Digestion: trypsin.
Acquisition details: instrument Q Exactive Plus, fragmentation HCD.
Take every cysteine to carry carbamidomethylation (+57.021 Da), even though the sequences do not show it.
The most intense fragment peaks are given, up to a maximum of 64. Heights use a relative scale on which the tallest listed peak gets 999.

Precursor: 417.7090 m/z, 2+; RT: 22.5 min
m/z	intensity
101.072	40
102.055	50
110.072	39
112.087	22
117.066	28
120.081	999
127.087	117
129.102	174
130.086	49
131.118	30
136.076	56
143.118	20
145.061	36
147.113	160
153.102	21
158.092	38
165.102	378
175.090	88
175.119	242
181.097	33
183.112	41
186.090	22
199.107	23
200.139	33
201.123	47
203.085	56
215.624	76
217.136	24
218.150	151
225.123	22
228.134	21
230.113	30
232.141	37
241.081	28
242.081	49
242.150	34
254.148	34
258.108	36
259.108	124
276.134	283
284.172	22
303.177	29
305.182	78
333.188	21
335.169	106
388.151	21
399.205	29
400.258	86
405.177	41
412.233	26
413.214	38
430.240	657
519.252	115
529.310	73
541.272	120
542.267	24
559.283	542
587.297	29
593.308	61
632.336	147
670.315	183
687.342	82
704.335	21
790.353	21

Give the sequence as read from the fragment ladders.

For precursor m/z 417.7090 and charge 2+: neutral mass 833.403 Da.

y series, read from the C-terminus, starting from water plus a proton (19.018):
y1 175.119: +156.101 = R
y2 232.141: +57.022 = G
y3 333.188: +101.047 = T
y4 430.240: +97.052 = P
y5 559.283: +129.043 = E
y6 687.342: +128.059 = Q
From the last y ion to the intact peptide (MH+): 147.07 = F

The b series is read from the N-terminus and starts from a proton (1.007):
b2 276.134: +275.127 = a gap (could be F + Q, or K + M(+15.99), in either order)
b3 405.177: +129.043 = E

The matched peptide is FQEPTGR, calculated mass 833.403 Da.

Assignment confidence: very strong
Matched peaks:
120.081	immonium F
430.240	y4
559.283	y5
276.134	b2
175.119	y1
670.315	y6-NH3
259.108	b2-NH3
541.272	y5-H2O
335.169	y6-H2O++
687.342	y6
215.624	y4++
102.055	immonium E
405.177	b3
101.072	immonium Q
413.214	y4-NH3
158.092	y1-NH3
232.141	y2
258.108	int. QE
181.097	int. PT-H2O
230.113	int. QE-CO
412.233	y4-H2O
199.107	int. PT
112.087	immonium R-NH3
333.188	y3
388.151	b3-NH3